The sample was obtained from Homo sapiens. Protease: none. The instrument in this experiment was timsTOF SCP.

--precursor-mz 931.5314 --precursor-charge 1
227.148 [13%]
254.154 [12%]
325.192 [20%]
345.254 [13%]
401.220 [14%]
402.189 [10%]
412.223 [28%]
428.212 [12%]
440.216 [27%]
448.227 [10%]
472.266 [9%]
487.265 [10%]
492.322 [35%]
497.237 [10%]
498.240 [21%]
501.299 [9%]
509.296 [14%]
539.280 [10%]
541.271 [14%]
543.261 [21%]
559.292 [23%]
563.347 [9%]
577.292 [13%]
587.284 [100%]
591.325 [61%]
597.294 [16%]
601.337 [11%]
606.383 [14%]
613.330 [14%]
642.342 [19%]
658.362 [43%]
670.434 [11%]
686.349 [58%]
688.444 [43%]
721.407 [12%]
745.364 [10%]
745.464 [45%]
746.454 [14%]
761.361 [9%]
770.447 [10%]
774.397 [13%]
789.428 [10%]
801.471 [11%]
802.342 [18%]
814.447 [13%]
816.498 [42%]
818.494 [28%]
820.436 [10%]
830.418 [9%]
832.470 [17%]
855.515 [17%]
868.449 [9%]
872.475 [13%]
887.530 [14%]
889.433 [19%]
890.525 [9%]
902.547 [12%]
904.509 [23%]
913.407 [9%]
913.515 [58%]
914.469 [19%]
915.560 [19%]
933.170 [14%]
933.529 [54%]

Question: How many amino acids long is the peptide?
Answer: Residues: 9.

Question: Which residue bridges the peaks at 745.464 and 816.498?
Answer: The separation is 71.034, consistent with alanine (A) at residue mass 71.037.

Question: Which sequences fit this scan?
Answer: DAGPVFVKV (confidence 0.99)

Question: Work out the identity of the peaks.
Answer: 254.154 is int(GPV); 325.192 is int(AGPV); 345.254 is y3; 401.220 is int(GPVF); 412.223 is a5; 440.216 is b5; 492.322 is y4; 559.292 is a6; 587.284 is b6; 658.362 is a7; 686.349 is b7; 688.444 is y6; 745.464 is y7; 814.447 is b8; 816.498 is y8; 913.515 is p-H2O

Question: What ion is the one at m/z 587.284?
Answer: m/z 587.284 represents b6, namely the first 6 residues (DAGPVF), charge 1+.